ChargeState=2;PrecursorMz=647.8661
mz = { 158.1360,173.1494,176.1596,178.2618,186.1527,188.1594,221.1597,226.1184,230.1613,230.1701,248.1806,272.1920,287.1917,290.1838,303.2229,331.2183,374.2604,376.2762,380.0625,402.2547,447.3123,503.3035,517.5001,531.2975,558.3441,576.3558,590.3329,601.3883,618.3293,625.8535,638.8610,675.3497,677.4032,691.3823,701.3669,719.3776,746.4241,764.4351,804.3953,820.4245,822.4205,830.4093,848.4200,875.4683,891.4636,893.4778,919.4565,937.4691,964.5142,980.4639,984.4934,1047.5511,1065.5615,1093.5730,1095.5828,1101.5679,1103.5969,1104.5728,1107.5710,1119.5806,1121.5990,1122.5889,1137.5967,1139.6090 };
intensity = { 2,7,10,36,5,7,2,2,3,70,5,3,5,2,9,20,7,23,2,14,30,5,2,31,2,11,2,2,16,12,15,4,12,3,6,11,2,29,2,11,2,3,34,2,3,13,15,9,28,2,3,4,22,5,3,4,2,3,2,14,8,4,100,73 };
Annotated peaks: y1 +K(+229.16) (376.2762), y2 +A (447.3123), y3 +E (576.3558), y4 +T (677.4032), y5 +S (764.4351), y6 +E (893.4778), y7 +A (964.5142), b1 +(+229.16)-T (331.2183), b2 +A (402.2547), b3 +E (531.2975), b4 +S (618.3293), b5 +T (719.3776), b6 +E (848.4200), b7 +A (919.4565), y3-H2O (558.3441), y5-H2O (746.4241), y6-H2O (875.4683), b5-H2O (701.3669), b6-H2O (830.4093), a1 (303.2229), a2 (374.2604), a3 (503.3035), a4 (590.3329), a5 (691.3823), a6 (820.4245), a7 (891.4636), parent-H2O++ (638.8610), whole tag (230.1701)
Top hit: (+229.16)-TAESTEAK(+229.16), probability 99%
Modified residues: a TMT 6/10/11-plex tag on the N-terminus and a TMT 6/10/11-plex tag on K8; Molecular formula: C49[13C]8H97N11[15N]2O20; Monoisotopic mass: 1293.7182 Da; Share of listed intensity explained: 53%; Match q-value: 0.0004; Taxon: Cricetulus griseus; Neutral mass: 1293.718 Da

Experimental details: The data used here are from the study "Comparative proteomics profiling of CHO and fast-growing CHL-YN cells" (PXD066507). Source organism: Cricetulus griseus. Experimental condition: tmt channels: CHO-K1-IgG cells, CHL-YN-IgG cells, lung tissue (triplicates); fraction: 23. Protease used: trypsin. Setup: Orbitrap Fusion Lumos, HCD.